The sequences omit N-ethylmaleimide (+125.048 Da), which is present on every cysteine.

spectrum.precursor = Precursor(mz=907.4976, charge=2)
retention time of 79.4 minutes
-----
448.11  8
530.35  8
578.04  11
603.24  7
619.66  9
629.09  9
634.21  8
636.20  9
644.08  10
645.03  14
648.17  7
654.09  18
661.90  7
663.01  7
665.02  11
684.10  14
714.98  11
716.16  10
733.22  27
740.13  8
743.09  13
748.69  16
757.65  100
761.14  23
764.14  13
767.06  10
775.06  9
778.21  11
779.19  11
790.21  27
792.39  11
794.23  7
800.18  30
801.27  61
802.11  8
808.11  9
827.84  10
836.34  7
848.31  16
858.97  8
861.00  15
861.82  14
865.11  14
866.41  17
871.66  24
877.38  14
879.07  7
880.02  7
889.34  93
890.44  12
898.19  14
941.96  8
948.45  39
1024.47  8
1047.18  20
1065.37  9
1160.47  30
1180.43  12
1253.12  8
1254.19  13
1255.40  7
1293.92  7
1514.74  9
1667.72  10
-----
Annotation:
- y4, 448.11
- b7-H2O, 636.20
- b7, 654.09
- y7, 733.22
- y16^2, 757.65
- y8, 790.21
- y17^2, 801.27
- b9-H2O, 848.31
- b9, 866.41
- precursor-H2O^2, 898.19
- y10, 948.45
- b11, 1024.47
- y11, 1047.18
- y12, 1160.47
- y16, 1514.74
- b18, 1667.72
Match: VISPGTVIVSAGGEVSDVK - confident
Chemical formula: C79H136N20O28
Precursor mass error: -1.5 ppm
Share of listed intensity explained: 40%
Backbone bonds with an ion: 9 of 18
Measured neutral mass: 1812.981 Da
Order not shown by the fragments: V1-I2, P4-V7, S10-A11, G13-V15, S16-V18

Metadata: Digested with trypsin. MS2 spectra: CID, acquired on Orbitrap Fusion Lumos. Fragment m/z values are accurate only to about 0.5.